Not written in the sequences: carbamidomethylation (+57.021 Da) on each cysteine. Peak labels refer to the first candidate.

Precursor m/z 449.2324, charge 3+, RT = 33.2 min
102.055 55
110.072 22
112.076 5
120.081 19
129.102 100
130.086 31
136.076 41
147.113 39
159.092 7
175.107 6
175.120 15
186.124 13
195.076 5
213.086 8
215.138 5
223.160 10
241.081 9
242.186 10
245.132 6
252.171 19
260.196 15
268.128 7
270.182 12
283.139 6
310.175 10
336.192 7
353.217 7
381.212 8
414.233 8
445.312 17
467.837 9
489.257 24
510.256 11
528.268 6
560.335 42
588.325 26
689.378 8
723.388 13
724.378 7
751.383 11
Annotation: y1+ = 147.113 | y2+ = 260.196 | y4+ = 445.312 | y4++ = 223.160 | y5+ = 560.335 | y6+ = 689.378 | b2+ = 270.182 | b4+ = 528.268 | y1-NH3+ = 130.086 | y6-H2O++ = 336.192 | b2-H2O+ = 252.171 | b3-H2O+ = 381.212 | b4-H2O+ = 510.256 | a1+ = 129.102 | a2+ = 242.186 | GK internal = 186.124 | DGKL internal = 414.233 | imm(E) = 102.055
Best hit: (+27.99)-KLEEEEDGKLK - probable, 85% / none of these - unlikely, 15%
Modified residues: formylation on the N-terminus
Formula: C57H96N14O23
Precursor error: -1.4 ppm
Matched intensity: 61%
Bonds covered: 7 of 10
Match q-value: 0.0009
Protein match: DNA topoisomerase 1 (TOP1, P11387)
Organism: Homo sapiens
Precursor neutral mass: 1344.675 Da
Order taken from the database: K1-L2, G8-K9

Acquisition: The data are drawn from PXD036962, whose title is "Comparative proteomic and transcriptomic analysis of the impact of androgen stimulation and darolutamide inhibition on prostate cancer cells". Sampled organism(s): Homo sapiens. Experimental condition: strain: VCaP; material: prostate cancer cell line. The proteins were cleaved with trypsin. Acquired on Q Exactive Plus with HCD.